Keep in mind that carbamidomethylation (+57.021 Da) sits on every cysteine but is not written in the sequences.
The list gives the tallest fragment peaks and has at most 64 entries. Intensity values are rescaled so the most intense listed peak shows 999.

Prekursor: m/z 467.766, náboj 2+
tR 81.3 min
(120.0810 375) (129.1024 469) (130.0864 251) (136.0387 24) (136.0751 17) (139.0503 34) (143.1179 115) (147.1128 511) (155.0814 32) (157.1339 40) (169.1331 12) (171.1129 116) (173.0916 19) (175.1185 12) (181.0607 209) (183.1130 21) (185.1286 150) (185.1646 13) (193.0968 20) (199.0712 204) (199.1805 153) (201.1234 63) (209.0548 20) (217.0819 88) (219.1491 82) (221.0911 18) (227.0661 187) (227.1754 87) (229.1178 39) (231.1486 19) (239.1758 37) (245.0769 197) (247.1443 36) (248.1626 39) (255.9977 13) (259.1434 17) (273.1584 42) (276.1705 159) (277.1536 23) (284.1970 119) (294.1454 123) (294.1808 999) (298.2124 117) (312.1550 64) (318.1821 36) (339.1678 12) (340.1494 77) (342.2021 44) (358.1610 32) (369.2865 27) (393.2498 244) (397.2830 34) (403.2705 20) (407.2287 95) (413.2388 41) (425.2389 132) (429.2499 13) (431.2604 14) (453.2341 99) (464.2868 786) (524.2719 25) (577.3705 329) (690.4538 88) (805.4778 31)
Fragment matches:
147.1128,y1 +K
294.1808,y2 +F
393.2498,y3 +V
464.2868,y4 +A
577.3705,y5 +I
690.4538,y6 +L
805.4778,y7 +D
245.0769,b2 +ED
358.1610,b3 +L
129.1024,y1-H2O
130.0864,y1-NH3
276.1705,y2-H2O
277.1536,y2-NH3
227.0661,b2-H2O
340.1494,b3-H2O
453.2341,b4-H2O
524.2719,b5-H2O
217.0819,a2
143.1179,internal-AV-CO
157.1339,internal-IA-CO
171.1129,internal-AV
185.1286,internal-IA
199.1805,internal-LI-CO
201.1234,internal-DL-CO
219.1491,internal-VF-CO
227.1754,internal-LI
229.1178,internal-DL
247.1443,internal-VF
284.1970,internal-IAV
298.2124,internal-LIA
318.1821,internal-AVF
342.2021,internal-DLI
397.2830,internal-LIAV
413.2388,internal-DLIA
120.0810,Imm-F
Top candidate: EDLIAVFK
Estimated probability: 99%
Share of listed intensity explained: 83% | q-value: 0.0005 | Observed mass: 933.517 Da

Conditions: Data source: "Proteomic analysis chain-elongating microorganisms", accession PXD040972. Proteins were subjected to digestion with trypsin. The mass spectrometer used was Q Exactive, with HCD as the fragmentation method.